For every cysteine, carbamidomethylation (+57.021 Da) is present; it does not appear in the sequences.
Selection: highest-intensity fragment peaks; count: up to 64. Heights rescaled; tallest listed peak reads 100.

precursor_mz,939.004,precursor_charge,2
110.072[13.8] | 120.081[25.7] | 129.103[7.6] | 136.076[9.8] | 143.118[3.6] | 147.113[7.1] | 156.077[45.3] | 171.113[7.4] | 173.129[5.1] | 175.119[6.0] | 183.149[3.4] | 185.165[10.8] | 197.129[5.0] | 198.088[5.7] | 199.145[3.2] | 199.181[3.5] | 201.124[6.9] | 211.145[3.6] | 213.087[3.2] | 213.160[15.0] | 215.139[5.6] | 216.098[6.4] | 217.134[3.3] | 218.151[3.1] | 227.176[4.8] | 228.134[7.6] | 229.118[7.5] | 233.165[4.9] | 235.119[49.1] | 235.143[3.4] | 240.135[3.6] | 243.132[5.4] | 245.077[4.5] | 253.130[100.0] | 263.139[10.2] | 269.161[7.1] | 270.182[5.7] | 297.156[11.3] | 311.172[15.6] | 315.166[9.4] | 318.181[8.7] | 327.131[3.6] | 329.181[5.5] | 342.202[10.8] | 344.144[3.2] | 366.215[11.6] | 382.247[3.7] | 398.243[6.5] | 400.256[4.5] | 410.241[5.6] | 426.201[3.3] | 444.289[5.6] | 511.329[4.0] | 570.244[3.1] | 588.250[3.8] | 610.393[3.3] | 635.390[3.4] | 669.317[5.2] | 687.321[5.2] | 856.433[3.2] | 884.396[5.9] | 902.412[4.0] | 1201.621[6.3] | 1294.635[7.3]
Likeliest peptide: IGGTVEDTELVQGLVIPH
P(correct): 0.90
Modified residues: none; Elemental formula: C83H137N21O28; Calculated mass: 1875.9942 Da; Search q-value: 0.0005; From protein: T-complex protein 1 subunit delta (LOC118281587, A0A2H1V5C0); Organism: Spodoptera frugiperda; Observed mass: 1875.993 Da
Annotated peaks:
immonium H 110.07
a2 143.12
y1 156.08
b2 171.11
int(GGT-H2O) 198.09
int(GGT) 216.10
b3 228.13
y2-H2O 235.12
y2 253.13
int(GLV) 270.18
b4-H2O 311.17
int(GGTV) 315.17
b4 329.18
int(ELV) 342.20
int(VED) 344.14
y3 366.22
int(LVQG) 398.24
b5-H2O 410.24
y6 635.39
b9-H2O 884.40
b9 902.41

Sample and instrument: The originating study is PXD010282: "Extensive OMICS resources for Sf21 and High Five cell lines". Organisms in this study: Spodoptera frugiperda and Trichoplusia ni. The sample: strain: Sf21; material: cells; extract: tryptic peptides, high pH reversed-phase prefractionated; method: MaxQuant Andromeda peak list, HCD FTMS. Enzyme: trypsin. Fragment peaks have been charge-reduced to 1+ wherever their charge could be determined.